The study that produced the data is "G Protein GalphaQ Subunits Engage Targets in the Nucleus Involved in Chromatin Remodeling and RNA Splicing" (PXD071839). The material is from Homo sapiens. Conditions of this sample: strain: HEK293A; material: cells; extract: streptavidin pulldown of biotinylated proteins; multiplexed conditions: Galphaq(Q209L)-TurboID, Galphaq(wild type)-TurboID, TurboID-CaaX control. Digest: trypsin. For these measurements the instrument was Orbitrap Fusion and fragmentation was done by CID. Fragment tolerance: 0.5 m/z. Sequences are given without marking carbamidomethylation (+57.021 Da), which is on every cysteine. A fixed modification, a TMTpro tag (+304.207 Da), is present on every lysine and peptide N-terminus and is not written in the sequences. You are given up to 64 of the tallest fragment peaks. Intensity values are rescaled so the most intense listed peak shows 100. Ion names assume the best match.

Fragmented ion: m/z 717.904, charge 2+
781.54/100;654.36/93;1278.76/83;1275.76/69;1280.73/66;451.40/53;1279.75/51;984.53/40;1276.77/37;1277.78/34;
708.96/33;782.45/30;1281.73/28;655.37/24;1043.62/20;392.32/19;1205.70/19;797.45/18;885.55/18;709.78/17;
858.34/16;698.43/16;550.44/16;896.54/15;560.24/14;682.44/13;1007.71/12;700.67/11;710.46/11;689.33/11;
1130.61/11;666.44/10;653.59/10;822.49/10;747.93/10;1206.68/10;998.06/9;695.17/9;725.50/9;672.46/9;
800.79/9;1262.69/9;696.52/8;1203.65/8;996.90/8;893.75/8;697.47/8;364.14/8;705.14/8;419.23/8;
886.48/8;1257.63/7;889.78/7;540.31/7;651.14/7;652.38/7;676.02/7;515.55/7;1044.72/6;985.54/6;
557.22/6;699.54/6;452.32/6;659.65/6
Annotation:
* 451.40 = y1 +K
* 550.44 = y2 +V
* 710.46 = y3 +C
* 781.54 = y4 +A
* 896.54 = y5 +D
* 1043.62 = y6 +F
* 392.32 = b1 +S
* 654.36 = b3 +FD
* 725.50 = b4 +A
* 885.55 = b5 +C
* 984.53 = b6 +V
* 708.96 = prec-H2O(2+)
* 452.32 = y1 M+1
* 655.37 = b3 M+1
* 782.45 = y4 M+1
* 886.48 = b5 M+1
* 985.54 = b6 M+1
* 1044.72 = y6 M+1
Leading candidate: SFDACVK 99%
Formula: C51[13C]14H105N11[15N]4O18S
Explained intensity: 40%
Bonds covered: 6 of 6
Source protein: Solute carrier family 12 member 7 (SLC12A7, Q9Y666)
Residues: 319-325
Taxon: Homo sapiens
Neutral mass: 1433.793 Da
Residues whose order the peaks leave open: none